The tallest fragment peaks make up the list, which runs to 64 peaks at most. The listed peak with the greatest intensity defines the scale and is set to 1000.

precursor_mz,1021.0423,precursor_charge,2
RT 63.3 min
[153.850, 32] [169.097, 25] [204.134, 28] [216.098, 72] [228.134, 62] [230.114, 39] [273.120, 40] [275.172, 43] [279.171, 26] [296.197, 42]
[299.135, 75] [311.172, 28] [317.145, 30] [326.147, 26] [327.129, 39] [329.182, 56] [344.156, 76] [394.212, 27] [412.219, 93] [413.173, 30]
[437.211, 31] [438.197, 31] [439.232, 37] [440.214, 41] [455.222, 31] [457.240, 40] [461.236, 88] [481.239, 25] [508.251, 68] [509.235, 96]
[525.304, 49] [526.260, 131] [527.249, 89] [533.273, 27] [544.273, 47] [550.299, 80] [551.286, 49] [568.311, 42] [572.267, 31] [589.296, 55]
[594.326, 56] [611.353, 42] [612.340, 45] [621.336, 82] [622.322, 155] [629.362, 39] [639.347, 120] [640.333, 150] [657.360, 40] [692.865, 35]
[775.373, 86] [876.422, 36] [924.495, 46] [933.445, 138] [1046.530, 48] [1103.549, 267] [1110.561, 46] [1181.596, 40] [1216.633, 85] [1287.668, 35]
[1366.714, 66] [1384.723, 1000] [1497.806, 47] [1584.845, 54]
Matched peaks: 1384.723 is y14 | 1103.549 is y11 | 640.333 is b7-NH3 | 933.445 is y9 | 526.260 is b6-H2O | 639.347 is b7-H2O | 527.249 is b6-NH3 | 461.236 is y5 | 775.373 is y7 | 1216.633 is y12 | 344.156 is int NTGA | 216.098 is int NT | 1366.714 is y14-H2O | 228.134 is b2 | 329.182 is b3 | 589.296 is y6 | 1584.845 is y16 | 1046.530 is y10 | 544.273 is b6 | 1497.806 is y15 | 275.172 is y3 | 440.214 is b5-NH3 | 657.360 is b7 | 273.120 is int NTG | 457.240 is b5 | 230.114 is int TGA | 629.362 is a7 | 439.232 is b5-H2O | 876.422 is y8 | 692.865 is y14++ | 1287.668 is y13 | 572.267 is y6-NH3 | 317.145 is int TGAS | 204.134 is y2 | 311.172 is b3-H2O | 169.097 is int PA
Sequences that fit:
- LNTGASIPAIGLGTWQGEAGK [secure]
Chemical formula: C90H145N25O29; Precursor error: +3.0 ppm; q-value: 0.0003; Protein: NADP-dependent oxidoreductase domain-containing protein (BJF96_g9469, A0A2J8DSQ4); Organism: Verticillium dahliae; Measured neutral mass: 2040.070 Da; Residues the ladder does not order: L1-N2, G4-A5, G17-E18, G20-K21

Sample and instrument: The analysed material came from Verticillium dahliae JR2. Experimental condition: strain: JR2; material: mycelium; medium: simulated xylem medium (liquid); time: 2 days. Digestion of the proteins employed trypsin. Fragmentation by HCD; spectra measured on Q Exactive HF.